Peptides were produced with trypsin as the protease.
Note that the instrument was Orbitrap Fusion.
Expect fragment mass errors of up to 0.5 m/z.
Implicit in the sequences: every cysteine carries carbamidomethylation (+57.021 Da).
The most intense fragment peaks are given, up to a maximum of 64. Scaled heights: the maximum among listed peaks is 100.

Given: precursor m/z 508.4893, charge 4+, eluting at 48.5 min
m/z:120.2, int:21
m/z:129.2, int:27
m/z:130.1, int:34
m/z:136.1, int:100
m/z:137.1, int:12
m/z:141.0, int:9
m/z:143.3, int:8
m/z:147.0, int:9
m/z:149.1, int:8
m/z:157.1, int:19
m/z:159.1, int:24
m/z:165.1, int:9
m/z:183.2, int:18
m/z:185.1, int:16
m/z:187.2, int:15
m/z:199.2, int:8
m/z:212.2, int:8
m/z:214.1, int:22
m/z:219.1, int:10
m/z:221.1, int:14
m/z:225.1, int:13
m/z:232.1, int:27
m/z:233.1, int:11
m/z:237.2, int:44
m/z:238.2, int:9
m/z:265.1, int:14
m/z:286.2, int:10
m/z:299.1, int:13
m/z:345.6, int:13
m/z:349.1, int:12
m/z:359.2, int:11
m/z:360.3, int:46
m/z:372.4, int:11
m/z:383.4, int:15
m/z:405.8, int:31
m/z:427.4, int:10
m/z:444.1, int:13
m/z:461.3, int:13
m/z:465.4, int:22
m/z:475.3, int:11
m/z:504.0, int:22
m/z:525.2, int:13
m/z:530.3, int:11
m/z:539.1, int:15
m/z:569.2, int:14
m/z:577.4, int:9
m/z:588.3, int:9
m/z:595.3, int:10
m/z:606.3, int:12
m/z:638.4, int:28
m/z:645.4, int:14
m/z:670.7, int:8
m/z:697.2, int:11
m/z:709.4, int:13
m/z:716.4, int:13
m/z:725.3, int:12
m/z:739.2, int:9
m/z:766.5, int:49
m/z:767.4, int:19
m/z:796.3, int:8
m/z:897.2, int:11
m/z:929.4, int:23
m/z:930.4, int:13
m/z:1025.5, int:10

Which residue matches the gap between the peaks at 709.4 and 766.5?
The difference is 57.1, which corresponds to glycine (G), residue mass 57.0.

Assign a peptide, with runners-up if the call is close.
{"AESHNWLTYYGAYDGKR": "98%"}

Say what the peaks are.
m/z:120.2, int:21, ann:n/a
m/z:129.2, int:27, ann:n/a
m/z:130.1, int:34, ann:n/a
m/z:136.1, int:100, ann:immonium Y
m/z:137.1, int:12, ann:n/a
m/z:141.0, int:9, ann:n/a
m/z:143.3, int:8, ann:n/a
m/z:147.0, int:9, ann:n/a
m/z:149.1, int:8, ann:n/a
m/z:157.1, int:19, ann:y1-H2O
m/z:159.1, int:24, ann:immonium W
m/z:165.1, int:9, ann:n/a
m/z:183.2, int:18, ann:n/a
m/z:185.1, int:16, ann:n/a
m/z:187.2, int:15, ann:n/a
m/z:199.2, int:8, ann:n/a
m/z:212.2, int:8, ann:n/a
m/z:214.1, int:22, ann:n/a
m/z:219.1, int:10, ann:n/a
m/z:221.1, int:14, ann:n/a
m/z:225.1, int:13, ann:n/a
m/z:232.1, int:27, ann:n/a
m/z:233.1, int:11, ann:n/a
m/z:237.2, int:44, ann:n/a
m/z:238.2, int:9, ann:n/a
m/z:265.1, int:14, ann:n/a
m/z:286.2, int:10, ann:y2-NH3
m/z:299.1, int:13, ann:n/a
m/z:345.6, int:13, ann:n/a
m/z:349.1, int:12, ann:n/a
m/z:359.2, int:11, ann:n/a
m/z:360.3, int:46, ann:y3
m/z:372.4, int:11, ann:n/a
m/z:383.4, int:15, ann:n/a
m/z:405.8, int:31, ann:n/a
m/z:427.4, int:10, ann:n/a
m/z:444.1, int:13, ann:n/a
m/z:461.3, int:13, ann:b8-H2O++
m/z:465.4, int:22, ann:y8++
m/z:475.3, int:11, ann:y4
m/z:504.0, int:22, ann:n/a
m/z:525.2, int:13, ann:n/a
m/z:530.3, int:11, ann:n/a
m/z:539.1, int:15, ann:n/a
m/z:569.2, int:14, ann:n/a
m/z:577.4, int:9, ann:n/a
m/z:588.3, int:9, ann:n/a
m/z:595.3, int:10, ann:n/a
m/z:606.3, int:12, ann:n/a
m/z:638.4, int:28, ann:y5
m/z:645.4, int:14, ann:n/a
m/z:670.7, int:8, ann:n/a
m/z:697.2, int:11, ann:b12++ or a6
m/z:709.4, int:13, ann:y6
m/z:716.4, int:13, ann:n/a
m/z:725.3, int:12, ann:b6
m/z:739.2, int:9, ann:n/a
m/z:766.5, int:49, ann:y7
m/z:767.4, int:19, ann:y7 M+1
m/z:796.3, int:8, ann:n/a
m/z:897.2, int:11, ann:n/a
m/z:929.4, int:23, ann:y8
m/z:930.4, int:13, ann:y8 M+1
m/z:1025.5, int:10, ann:n/a

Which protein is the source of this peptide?
PQQ-dependent dehydrogenase, methanol/ethanol family (MSMEI_3638, I7GAC1), residues 41 to 57.